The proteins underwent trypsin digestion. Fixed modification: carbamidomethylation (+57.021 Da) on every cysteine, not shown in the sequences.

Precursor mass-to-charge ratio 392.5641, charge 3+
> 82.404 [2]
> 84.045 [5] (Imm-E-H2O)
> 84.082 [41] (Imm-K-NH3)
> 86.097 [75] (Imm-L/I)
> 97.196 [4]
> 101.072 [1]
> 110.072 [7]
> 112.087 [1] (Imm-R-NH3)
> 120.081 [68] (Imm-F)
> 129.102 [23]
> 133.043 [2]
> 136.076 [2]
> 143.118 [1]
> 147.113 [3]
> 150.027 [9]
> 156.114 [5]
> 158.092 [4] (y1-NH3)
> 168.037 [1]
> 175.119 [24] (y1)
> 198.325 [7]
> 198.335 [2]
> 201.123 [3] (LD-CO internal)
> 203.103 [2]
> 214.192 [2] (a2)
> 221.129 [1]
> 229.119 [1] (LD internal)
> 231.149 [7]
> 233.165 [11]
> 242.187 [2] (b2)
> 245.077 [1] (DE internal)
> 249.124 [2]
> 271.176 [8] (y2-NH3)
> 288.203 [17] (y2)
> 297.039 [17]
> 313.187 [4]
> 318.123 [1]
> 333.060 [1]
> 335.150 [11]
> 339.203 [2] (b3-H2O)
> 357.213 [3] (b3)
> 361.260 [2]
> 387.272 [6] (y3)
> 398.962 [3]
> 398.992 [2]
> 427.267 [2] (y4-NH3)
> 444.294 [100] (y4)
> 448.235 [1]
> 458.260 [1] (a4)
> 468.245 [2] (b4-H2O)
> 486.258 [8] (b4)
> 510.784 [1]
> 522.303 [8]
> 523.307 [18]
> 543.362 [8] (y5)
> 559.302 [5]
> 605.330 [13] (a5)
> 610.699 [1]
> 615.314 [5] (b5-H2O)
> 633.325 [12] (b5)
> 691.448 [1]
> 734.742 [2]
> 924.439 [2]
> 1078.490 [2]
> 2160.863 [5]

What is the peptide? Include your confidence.
  KLDEFVGVIR (almost certain, 99%)

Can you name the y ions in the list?
y1, y2, y3, y4 and y5.

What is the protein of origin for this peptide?
Phospholipid-transporting ATPase (A0A5K4EK18), residues 222 to 231; it is shared, with other genes numbering 3.

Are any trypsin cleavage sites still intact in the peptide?
Missed after K1; count 1.